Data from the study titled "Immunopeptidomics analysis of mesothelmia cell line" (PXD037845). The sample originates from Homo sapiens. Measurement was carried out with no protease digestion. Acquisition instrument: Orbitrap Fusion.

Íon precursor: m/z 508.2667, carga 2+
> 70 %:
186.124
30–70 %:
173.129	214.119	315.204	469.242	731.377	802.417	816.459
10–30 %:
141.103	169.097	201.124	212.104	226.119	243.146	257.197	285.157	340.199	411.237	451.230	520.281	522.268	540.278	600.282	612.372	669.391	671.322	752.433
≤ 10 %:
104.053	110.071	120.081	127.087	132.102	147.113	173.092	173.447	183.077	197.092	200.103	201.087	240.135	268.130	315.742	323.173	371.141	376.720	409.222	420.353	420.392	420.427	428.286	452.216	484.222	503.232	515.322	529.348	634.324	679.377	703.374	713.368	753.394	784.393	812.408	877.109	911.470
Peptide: NVAPNKEML
Probability correct: 0.99
Molecular formula: C43H74N12O14S
Calculated mass: 1014.5168 Da
Intensity explained: 42%
Bonds covered: 6 of 8
Source protein: tRNA (guanine(37)-N(1))-methyltransferase (TRMT5, Q32P41)
Protein positions: 454-462
Protein's organism: Homo sapiens
Measured neutral mass: 1014.519 Da
Order not shown by the fragments: N1-V2, K6-E7
Fragment annotation:
- 104.05: immonium M
- 132.10: y1
- 186.12: a2
- 197.09: b2-17
- 214.12: b2
- 268.13: b3-17
- 285.16: b3
- 340.20: internal-PNK
- 411.24: internal-APNK
- 469.24: internal-PNKE
- 503.23: internal-NKEM
- 520.28: y4
- 600.28: internal-PNKEM
- 634.32: y5
- 713.37: y6-18
- 731.38: y6
- 753.39: b7
- 802.42: y7